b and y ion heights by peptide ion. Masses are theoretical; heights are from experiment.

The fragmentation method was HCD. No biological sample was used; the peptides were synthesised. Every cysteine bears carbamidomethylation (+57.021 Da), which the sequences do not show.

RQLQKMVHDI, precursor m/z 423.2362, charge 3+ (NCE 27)
132.102	66	y(1)
247.129	42	y(2)
285.167	32	b(2)
384.188	54	y(3)
393.226	21	b(6)++
398.251	66	b(3)
442.760	32	b(7)++
511.290	100	b(8)++
526.310	70	b(4)
568.803	56	b(9)++
614.297	35	y(5)
742.392	43	y(6)

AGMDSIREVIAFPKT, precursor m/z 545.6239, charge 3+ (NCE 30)
120.066	6	y(1)
129.066	21	b(2)
246.644	1	y(4)++
248.160	10	y(2)
260.106	4	b(3)
338.705	3	y(6)++
345.213	98	y(3)
366.179	2	b(7)++
375.133	6	b(4)
430.700	12	b(8)++
480.234	5	b(9)++
492.282	24	y(4)
530.811	7	y(9)++
536.776	5	b(10)++
563.319	30	y(5)
587.353	9	y(10)++
630.869	34	y(11)++
676.403	21	y(6)
688.383	100	y(12)++
731.350	3	b(7)
753.903	46	y(13)++
782.414	95	y(14)++
860.393	18	b(8)
959.461	18	b(9)
1072.546	11	b(10)
1143.583	5	b(11)
1290.651	2	b(12)

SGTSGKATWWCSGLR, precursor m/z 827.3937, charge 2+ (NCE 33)
145.061	2	b(2)
175.119	15	y(1)
246.108	7	b(3)
345.224	4	y(3)
390.162	6	b(5)
432.257	13	y(4)
518.257	9	b(6)
589.294	21	b(7)
592.287	25	y(5)
632.816	8	y(10)++
661.327	7	y(11)++
690.342	7	b(8)
704.843	13	y(12)++
755.367	6	y(13)++
778.366	47	y(6)
783.878	5	y(14)++
1062.500	4	b(10)
1065.493	73	y(8)
1136.531	100	y(9)
1264.625	9	y(10)
1321.647	19	y(11)
1408.679	14	y(12)

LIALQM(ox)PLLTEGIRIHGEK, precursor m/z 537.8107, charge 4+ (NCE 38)
147.113	41	y(1)
195.111	1	y(5)+++
227.175	78	b(2)
276.155	7	y(2)
298.213	66	b(3)
333.177	51	y(3)
411.297	27	b(4)
455.267	23	y(8)++
470.236	25	y(4)
488.284	8	y(13)+++
519.788	13	y(9)++
539.355	27	b(5)
570.312	55	y(10)++
583.320	8	y(5)
626.854	84	y(11)++
641.356	3	y(17)+++
683.396	25	y(12)++
686.391	17	b(6)
731.922	100	y(13)++
739.421	16	y(6)
783.458	6	b(14)++
805.440	7	y(14)++
852.505	7	y(7)
909.526	38	y(8)
1038.569	30	y(9)
1139.617	52	y(10)
1252.701	32	y(11)
1365.785	9	y(12)
1462.838	7	y(13)

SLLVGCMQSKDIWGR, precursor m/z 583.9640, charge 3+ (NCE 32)
175.119	3	y(1)
201.123	45	b(2)
232.140	6	y(2)
314.207	20	b(3)
413.276	1	b(4)
418.220	11	y(3)
495.262	1	y(8)++
531.304	12	y(4)
560.782	7	y(9)++
640.797	12	y(10)++
646.331	11	y(5)
669.308	100	y(11)++
718.842	71	y(12)++
774.426	7	y(6)
775.384	49	y(13)++
861.458	21	y(7)
989.516	12	y(8)
1120.557	9	y(9)
1337.609	5	y(11)

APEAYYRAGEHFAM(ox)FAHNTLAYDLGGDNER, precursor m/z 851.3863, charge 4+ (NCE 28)
169.097	34	b(2)
175.119	28	y(1)
298.140	19	b(3)
304.162	9	y(2)
369.177	11	b(4)
418.204	16	y(3)
590.253	13	y(5)
623.286	26	b(11)++
647.274	100	y(6)
655.962	15	b(17)+++
693.976	22	b(18)+++
696.820	13	b(12)++
719.334	9	y(13)++
727.658	54	b(19)+++
732.339	17	b(13)++
760.358	66	y(7)
765.353	19	b(20)+++
765.680	17	y(20)+++
789.032	18	b(21)+++
875.385	60	y(8)
881.729	26	b(23)+++
979.463	8	b(9)
1038.449	55	y(9)
1040.460	17	b(18)++
1079.487	21	y(19)++
1108.506	20	b(10)
1109.486	56	y(10)
1147.526	11	b(20)++
1148.016	11	y(20)++
1222.570	14	y(11)
1323.618	11	y(12)

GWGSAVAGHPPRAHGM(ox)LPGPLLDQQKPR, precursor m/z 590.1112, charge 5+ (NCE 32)
175.119	9	y(1)
244.108	100	b(2)
264.666	1	y(4)++
272.172	36	y(2)
301.130	6	b(3)
328.696	8	y(5)++
365.549	1	y(9)+++
386.209	18	y(6)++
388.162	3	b(4)
400.267	16	y(3)
416.907	4	y(11)+++
442.751	15	y(7)++
459.199	2	b(5)
480.241	1	b(15)+++
499.293	2	y(8)++
509.249	1	b(11)++
528.325	23	y(4)
547.819	20	y(9)++
576.330	8	y(10)++
624.857	46	y(11)++
656.384	33	y(5)
676.370	5	y(18)+++
681.399	3	y(12)++
708.721	49	y(19)+++
754.408	14	y(20)+++
771.411	48	y(6)
773.415	23	y(21)+++
793.376	2	b(16)++
797.094	19	y(22)+++
830.117	3	y(23)+++
884.495	25	y(7)
997.579	6	y(8)
1062.578	13	y(19)++
1094.632	5	y(9)
1151.653	5	y(10)
1248.706	11	y(11)

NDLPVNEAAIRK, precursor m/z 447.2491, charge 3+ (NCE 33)
147.113	3	y(1)
208.653	1	y(3)++
230.077	37	b(2)
244.171	2	y(4)++
279.690	4	y(5)++
303.214	5	y(2)
343.161	17	b(3)
344.211	1	y(6)++
401.233	9	y(7)++
416.298	9	y(3)
440.214	12	b(4)
450.767	11	y(8)++
487.335	27	y(4)
499.293	100	y(9)++
539.282	1	b(5)
555.835	10	y(10)++
558.372	29	y(5)
613.349	2	y(11)++
653.325	1	b(6)
687.415	16	y(6)
782.368	1	b(7)
801.458	62	y(7)
900.526	18	y(8)
997.579	5	y(9)

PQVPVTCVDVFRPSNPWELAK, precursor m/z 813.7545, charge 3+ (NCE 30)
147.113	4	y(1)
218.150	3	y(2)
226.119	92	b(2)
325.187	51	b(3)
331.234	5	y(3)
422.240	1	b(4)
460.277	2	y(4)
722.391	3	y(12)++
743.409	2	y(6)
848.927	3	b(15)++
909.454	2	y(15)++
959.978	7	y(16)++
1009.512	4	y(17)++
1041.536	2	y(9)
1055.015	1	b(18)++
1058.038	100	y(18)++
1107.572	21	y(19)++
1171.602	2	y(20)++
1443.774	1	y(12)

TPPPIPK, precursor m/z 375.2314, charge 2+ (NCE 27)
147.113	4	y(1)
199.108	22	b(2)
244.166	16	y(2)
276.181	19	y(5)++
296.160	2	b(3)
324.708	48	y(6)++
357.250	1	y(3)
454.302	9	y(4)
506.297	2	b(5)
551.355	100	y(5)
648.408	7	y(6)